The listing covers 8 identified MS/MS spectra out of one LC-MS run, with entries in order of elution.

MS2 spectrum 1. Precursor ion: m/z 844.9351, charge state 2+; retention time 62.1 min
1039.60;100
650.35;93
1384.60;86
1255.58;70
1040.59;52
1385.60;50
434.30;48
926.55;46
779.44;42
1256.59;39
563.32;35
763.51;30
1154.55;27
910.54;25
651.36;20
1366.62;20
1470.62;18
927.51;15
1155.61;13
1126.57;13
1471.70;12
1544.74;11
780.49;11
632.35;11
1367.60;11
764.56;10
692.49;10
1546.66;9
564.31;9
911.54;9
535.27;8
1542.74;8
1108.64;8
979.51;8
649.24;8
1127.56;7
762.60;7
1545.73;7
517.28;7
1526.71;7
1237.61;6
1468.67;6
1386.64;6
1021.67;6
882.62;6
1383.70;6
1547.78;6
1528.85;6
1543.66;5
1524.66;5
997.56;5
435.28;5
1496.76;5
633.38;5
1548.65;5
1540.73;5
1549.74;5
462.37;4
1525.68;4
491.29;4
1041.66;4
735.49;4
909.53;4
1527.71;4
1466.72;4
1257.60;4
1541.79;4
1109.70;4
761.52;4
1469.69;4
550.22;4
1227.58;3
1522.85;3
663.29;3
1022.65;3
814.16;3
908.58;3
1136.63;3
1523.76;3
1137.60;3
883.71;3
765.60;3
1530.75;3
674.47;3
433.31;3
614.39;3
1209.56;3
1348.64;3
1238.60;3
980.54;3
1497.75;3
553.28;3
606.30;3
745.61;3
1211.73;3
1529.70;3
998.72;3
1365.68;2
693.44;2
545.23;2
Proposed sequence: (+304.21)-ETDLFSETSSIR, secure, 99%
Modified residues: an iTRAQ 8-plex tag on the N-terminus; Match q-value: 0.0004
Peaks accounted for: y9 1039.60; b3 650.35; y11 1255.58; y9 isotope 1040.59; b1 434.30; y8 926.55; y7 779.44; y11 isotope 1256.59; y5 563.32; b4 763.51; y10 1154.55; b5 910.54; b3 isotope 651.36; y8 isotope 927.51; y10 isotope 1155.61; b7 1126.57; y7 isotope 780.49; b3-H2O 632.35; b4 isotope 764.56; y6 692.49; y5 isotope 564.31; b5 isotope 911.54; b2 535.27; b7-H2O 1108.64; b6-H2O 979.51; b7 isotope 1127.56; b2-H2O 517.28; y11-H2O 1237.61; y9-H2O 1021.67; a5 882.62; b10-H2O 1383.70; b6 997.56; b1 isotope 435.28; b11-H2O 1496.76; y4 462.37; a4 735.49; y8-NH3 909.53; b7-H2O isotope 1109.70; b8 1227.58; y9-H2O isotope 1022.65; y8-H2O 908.58; y10-H2O 1136.63; y6-H2O 674.47; b8-H2O 1209.56; b6-H2O isotope 980.54; b11-H2O isotope 1497.75; b6 isotope 998.72; y6 isotope 693.44

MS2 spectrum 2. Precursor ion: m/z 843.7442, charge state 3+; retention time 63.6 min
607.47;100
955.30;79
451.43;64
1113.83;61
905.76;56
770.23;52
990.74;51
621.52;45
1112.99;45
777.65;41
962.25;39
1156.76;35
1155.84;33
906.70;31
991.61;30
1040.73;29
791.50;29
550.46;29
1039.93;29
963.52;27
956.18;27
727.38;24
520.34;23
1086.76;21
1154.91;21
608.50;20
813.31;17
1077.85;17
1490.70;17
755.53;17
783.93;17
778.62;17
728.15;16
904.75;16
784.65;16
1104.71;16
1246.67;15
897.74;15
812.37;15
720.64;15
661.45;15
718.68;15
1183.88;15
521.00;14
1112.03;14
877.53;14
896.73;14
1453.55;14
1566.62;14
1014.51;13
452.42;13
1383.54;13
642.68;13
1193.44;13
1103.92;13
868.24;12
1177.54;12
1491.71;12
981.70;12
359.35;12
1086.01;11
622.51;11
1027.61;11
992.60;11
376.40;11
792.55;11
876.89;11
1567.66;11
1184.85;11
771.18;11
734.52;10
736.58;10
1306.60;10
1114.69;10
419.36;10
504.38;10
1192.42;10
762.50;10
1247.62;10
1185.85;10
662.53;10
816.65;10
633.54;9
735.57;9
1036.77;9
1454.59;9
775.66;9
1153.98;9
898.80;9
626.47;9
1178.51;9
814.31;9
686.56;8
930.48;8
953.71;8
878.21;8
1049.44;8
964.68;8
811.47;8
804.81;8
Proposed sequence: (+304.21)-SFM(+15.99)PEDGQVNISIGEM(+15.99)VPSR, probable, 90%
Modified residues: an iTRAQ 8-plex tag on the N-terminus, oxidation on M3 and oxidation on M16; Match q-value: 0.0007
Peaks accounted for: b11 2+ 770.23; y7 791.50; b12 2+ 813.31; y10 1104.71; y3 359.35; b17 2+ 1086.01; b6 or b16-H2O 2+ 1027.61; y7 isotope 792.55; y6 734.52; b16 2+ 1036.77

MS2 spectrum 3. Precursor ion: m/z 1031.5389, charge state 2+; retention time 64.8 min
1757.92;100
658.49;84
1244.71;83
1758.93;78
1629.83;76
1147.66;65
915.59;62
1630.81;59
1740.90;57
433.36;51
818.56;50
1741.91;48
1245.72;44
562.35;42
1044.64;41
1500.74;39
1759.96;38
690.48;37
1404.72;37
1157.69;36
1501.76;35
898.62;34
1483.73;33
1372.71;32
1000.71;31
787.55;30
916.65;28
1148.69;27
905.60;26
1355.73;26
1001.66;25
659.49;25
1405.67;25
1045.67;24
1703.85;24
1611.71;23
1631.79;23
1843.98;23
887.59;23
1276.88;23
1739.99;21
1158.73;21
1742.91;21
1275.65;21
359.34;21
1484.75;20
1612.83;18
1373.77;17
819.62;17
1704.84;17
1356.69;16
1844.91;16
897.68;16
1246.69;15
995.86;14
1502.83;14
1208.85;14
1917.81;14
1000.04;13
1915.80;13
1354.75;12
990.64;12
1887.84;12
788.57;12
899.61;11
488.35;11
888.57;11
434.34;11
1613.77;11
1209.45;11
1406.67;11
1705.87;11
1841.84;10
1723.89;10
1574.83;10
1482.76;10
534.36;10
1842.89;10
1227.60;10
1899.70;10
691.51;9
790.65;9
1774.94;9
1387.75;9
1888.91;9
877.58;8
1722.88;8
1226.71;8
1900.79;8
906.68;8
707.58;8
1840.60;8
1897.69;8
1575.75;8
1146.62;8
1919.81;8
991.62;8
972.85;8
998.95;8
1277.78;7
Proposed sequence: (+304.21)-QEQQSLEQEGLEALR, secure, 99%
Modified residues: an iTRAQ 8-plex tag on the N-terminus; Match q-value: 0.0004
Peaks accounted for: b13-NH3 1757.92; y6 658.49; y11 1244.71; b13-NH3 isotope 1758.93; y14 1629.83; b7 1147.66; y8 915.59; y14 isotope 1630.81; b1 433.36; b4 818.56; y11 isotope 1245.72; b2 562.35; y9 1044.64; y13 1500.74; b3 690.48; b9 1404.72; y10 1157.69; y13 isotope 1501.76; y12 1372.71; y7 787.55; y8 isotope 916.65; b7 isotope 1148.69; b5 905.60; y12-NH3 1355.73; y6 isotope 659.49; b9 isotope 1405.67; y9 isotope 1045.67; b12 1703.85; b5-H2O 887.59; y10 isotope 1158.73; b8 1275.65; y3 359.34; y12 isotope 1373.77; b4 isotope 819.62; b12 isotope 1704.84; y12-NH3 isotope 1356.69; y12-H2O 1354.75; a6 990.64; y7 isotope 788.57; y4 488.35; b1 isotope 434.34; b11 1574.83; a2 534.36; b3 isotope 691.51; b13 1774.94; b9-NH3 1387.75; a5 877.58; y11-H2O 1226.71; b5 isotope 906.68; b11 isotope 1575.75

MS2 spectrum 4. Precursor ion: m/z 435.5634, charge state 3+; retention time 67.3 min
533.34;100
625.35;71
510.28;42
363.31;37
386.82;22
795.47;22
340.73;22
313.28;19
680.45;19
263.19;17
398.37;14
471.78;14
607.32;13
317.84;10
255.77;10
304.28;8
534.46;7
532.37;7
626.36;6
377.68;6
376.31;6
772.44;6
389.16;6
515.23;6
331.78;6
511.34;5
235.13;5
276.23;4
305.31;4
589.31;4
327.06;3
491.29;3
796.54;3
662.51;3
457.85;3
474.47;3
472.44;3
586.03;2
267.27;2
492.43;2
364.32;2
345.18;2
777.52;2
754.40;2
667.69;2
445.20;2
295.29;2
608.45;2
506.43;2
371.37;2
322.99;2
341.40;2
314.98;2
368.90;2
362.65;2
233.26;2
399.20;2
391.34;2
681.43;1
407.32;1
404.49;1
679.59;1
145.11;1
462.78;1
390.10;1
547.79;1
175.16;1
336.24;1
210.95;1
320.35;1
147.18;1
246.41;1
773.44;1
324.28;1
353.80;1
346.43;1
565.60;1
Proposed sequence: (+304.21)-DLFDFSTR, secure, 99%
Modified residues: an iTRAQ 8-plex tag on the N-terminus; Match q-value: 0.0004
Peaks accounted for: b2 533.34; y5 625.35; y4 510.28; y3 363.31; y6 2+ 386.82; b4 795.47; b3 2+ 340.73; y5 2+ 313.28; b3 680.45; b4 2+ 398.37; b5 2+ 471.78; y5-H2O 607.32; y4 2+ 255.77; b2 isotope 534.46; y5 isotope 626.36; y6 772.44; y4 isotope 511.34; y2 276.23; b4 isotope 796.54; b3-H2O 662.51; y3 isotope 364.32; y6-H2O 754.40; y5-H2O isotope 608.45; b3 isotope 681.43; y6 isotope 773.44

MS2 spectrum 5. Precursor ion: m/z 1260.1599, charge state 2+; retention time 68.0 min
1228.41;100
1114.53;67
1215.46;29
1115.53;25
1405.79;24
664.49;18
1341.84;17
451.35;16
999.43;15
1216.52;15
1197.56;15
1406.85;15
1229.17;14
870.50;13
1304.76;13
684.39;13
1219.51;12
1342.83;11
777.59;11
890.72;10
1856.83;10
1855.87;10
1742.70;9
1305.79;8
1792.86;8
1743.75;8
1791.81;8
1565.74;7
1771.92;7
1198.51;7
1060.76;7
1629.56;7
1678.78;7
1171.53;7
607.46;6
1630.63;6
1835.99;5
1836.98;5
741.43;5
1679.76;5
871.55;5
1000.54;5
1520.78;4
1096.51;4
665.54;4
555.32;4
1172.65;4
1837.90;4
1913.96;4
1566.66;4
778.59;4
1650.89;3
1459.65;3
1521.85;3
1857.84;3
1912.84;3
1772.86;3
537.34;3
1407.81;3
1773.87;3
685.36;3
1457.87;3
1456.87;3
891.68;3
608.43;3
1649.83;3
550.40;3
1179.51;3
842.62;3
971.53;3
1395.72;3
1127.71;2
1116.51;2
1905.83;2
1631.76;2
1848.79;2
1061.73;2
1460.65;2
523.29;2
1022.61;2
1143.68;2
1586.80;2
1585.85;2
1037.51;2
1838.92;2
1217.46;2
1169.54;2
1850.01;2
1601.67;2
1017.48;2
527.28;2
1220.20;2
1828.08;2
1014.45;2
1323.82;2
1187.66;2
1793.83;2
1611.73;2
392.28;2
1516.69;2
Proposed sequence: (+304.21)-SYEGEEDTPM(+15.99)GLLLGGVK(+304.21), secure, 99%
Modified residues: an iTRAQ 8-plex tag on the N-terminus, oxidation on M10 and an iTRAQ 8-plex tag on K18; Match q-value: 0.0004
Peaks accounted for: b7 1114.53; b8 1215.46; b7 isotope 1115.53; y11 1405.79; y4 664.49; y1 451.35; b6 999.43; b8 isotope 1216.52; b8-H2O 1197.56; y11 isotope 1406.85; b5 870.50; y10 1304.76; b3 684.39; y5 777.59; y6 890.72; b14 isotope 1856.83; b14 1855.87; b13 1742.70; y10 isotope 1305.79; b13 isotope 1743.75; b8-H2O isotope 1198.51; y8 1060.76; b12 1629.56; y3 607.46; b12 isotope 1630.63; y15 1835.99; y15 isotope 1836.98; b4 741.43; b5 isotope 871.55; b6 isotope 1000.54; y12 1520.78; b7-H2O 1096.51; y4 isotope 665.54; b2 555.32; b15 isotope 1913.96; y5 isotope 778.59; b10 1459.65; y12 isotope 1521.85; b15 1912.84; b2-H2O 537.34; b3 isotope 685.36; y6 isotope 891.68; y3 isotope 608.43; y13 1649.83; y2 550.40; a6 971.53; y8 isotope 1061.73; b10 isotope 1460.65; a2 527.28; b12-H2O 1611.73; b1 392.28; b11 1516.69

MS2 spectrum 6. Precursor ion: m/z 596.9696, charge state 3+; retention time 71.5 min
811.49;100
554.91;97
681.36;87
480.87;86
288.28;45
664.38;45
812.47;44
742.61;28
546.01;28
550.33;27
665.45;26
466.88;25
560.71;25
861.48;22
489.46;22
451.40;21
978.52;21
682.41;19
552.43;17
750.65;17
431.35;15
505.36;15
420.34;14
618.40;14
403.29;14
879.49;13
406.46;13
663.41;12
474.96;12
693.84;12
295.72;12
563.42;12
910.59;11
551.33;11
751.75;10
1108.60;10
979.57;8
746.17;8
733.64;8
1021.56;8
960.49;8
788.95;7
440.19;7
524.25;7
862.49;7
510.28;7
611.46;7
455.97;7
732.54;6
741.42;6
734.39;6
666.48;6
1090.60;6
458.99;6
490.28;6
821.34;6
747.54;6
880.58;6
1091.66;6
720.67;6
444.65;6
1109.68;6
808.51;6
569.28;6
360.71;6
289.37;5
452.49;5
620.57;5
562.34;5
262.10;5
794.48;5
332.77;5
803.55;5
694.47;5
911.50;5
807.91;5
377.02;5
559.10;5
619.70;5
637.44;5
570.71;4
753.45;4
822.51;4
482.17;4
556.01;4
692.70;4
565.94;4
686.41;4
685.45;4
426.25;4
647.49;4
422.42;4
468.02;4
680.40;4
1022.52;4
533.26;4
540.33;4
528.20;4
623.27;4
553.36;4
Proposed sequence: (+304.21)-DC(+57.02)TPTVFNFDIR, secure, 99%
Modified residues: an iTRAQ 8-plex tag on the N-terminus and carbamidomethylation on C2; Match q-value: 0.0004
Peaks accounted for: y6 811.49; y9 2+ 554.91; b3 681.36; b6-H2O 2+ 480.87; y2 288.28; y5 664.38; y6 isotope 812.47; b10-H2O 2+ 742.61; y9-H2O 2+ 546.01; y4 550.33; b5-H2O 861.48; b6 978.52; b3 isotope 682.41; b1 420.34; y3 403.29; b5 879.49; y6 2+ 406.46; b3-H2O 663.41; b9 2+ 693.84; b7 2+ 563.42; y7 910.59; y4 isotope 551.33; y9 1108.60; b6 isotope 979.57; b6-H2O 960.49; b5-H2O isotope 862.49; b5 isotope 880.58; y9 isotope 1109.68; b2-H2O 562.34; y7 isotope 911.50

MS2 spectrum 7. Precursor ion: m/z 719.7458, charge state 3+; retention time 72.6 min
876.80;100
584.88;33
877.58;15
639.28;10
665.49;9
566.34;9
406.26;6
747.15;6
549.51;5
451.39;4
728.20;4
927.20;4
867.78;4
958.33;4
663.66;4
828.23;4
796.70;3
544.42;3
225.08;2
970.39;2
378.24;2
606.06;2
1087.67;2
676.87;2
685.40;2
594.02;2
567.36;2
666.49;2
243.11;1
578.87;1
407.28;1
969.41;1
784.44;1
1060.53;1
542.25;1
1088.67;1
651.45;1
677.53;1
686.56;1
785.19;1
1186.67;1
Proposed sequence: (+42.01)-SLYPSLEDLK(+304.21)VDK(+304.21), secure, 99%
Modified residues: acetylation on the N-terminus, an iTRAQ 8-plex tag on K10 and an iTRAQ 8-plex tag on K13; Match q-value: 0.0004
Peaks accounted for: y10 2+ 876.80; y10 3+ 584.88; y11 3+ 639.28; y3 665.49; y2 566.34; b3 406.26; b10 2+ 747.15; y1 451.39; y7 2+ 728.20; y10-H2O 2+ 867.78; y11 2+ 958.33; y6 2+ 663.66; y9 2+ 828.23; b11 2+ 796.70; b2-H2O 225.08; a3 378.24; y5 2+ 606.06; y12 3+ 676.87; b6-H2O 685.40; y2 isotope 567.36; y3 isotope 666.49; b3 isotope 407.28; b9 1060.53; b6-H2O isotope 686.56

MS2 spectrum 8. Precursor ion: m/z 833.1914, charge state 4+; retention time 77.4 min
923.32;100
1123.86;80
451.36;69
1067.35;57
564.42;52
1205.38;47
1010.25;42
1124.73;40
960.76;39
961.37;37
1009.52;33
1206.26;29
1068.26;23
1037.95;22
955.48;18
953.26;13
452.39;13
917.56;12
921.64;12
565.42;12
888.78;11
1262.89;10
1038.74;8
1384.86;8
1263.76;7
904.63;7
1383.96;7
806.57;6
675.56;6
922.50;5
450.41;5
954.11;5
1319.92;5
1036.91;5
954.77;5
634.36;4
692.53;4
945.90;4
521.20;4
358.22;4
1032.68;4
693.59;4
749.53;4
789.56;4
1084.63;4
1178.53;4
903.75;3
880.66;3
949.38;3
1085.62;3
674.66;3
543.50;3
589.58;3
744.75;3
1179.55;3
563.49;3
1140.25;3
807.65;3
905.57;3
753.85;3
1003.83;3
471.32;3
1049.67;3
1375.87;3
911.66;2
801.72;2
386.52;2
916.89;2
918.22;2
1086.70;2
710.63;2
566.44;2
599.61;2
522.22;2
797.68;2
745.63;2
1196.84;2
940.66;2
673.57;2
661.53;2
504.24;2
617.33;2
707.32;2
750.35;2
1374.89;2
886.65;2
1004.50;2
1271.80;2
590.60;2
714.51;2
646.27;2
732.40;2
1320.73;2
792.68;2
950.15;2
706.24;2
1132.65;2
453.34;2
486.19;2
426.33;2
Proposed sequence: (+304.21)-C(+57.02)IENLDELQSLRELDLYDNQIK(+304.21), secure, 99%
Modified residues: an iTRAQ 8-plex tag on the N-terminus, carbamidomethylation on C1 and an iTRAQ 8-plex tag on K22; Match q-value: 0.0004
Peaks accounted for: b16 2+ 1123.86; y1 451.36; b15 2+ 1067.35; y2 564.42; b17 2+ 1205.38; b14 2+ 1009.52; b13 2+ 953.26; y1 isotope 452.39; b5-NH3 917.56; y5 921.64; y2 isotope 565.42; b12 2+ 888.78; b18 2+ 1262.89; b20 2+ 1383.96; y4 806.57; y5 isotope 922.50; b19 2+ 1319.92; y3 692.53; y6 1084.63; b7 1178.53; b7 isotope 1179.55; y4 isotope 807.65; b6 1049.67; b3 707.32

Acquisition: This one is from Rattus rattus. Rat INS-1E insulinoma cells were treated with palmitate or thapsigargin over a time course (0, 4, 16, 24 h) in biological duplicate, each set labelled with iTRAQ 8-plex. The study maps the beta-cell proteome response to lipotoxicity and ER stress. Proteins digested, iTRAQ 8-plex labelled, pooled, fractionated by liquid chromatography (fractions each run separately), analysed by LC-MS/MS on LTQ Orbitrap Velos. Sample details: material: INS-1E insulinoma cells; strain: INS-1E. The protein sample was treated with trypsin for digestion. Tandem mass spectra were obtained on LTQ Orbitrap Velos by means of CID fragmentation. The fragment scans are low resolution (about ±0.5 m/z).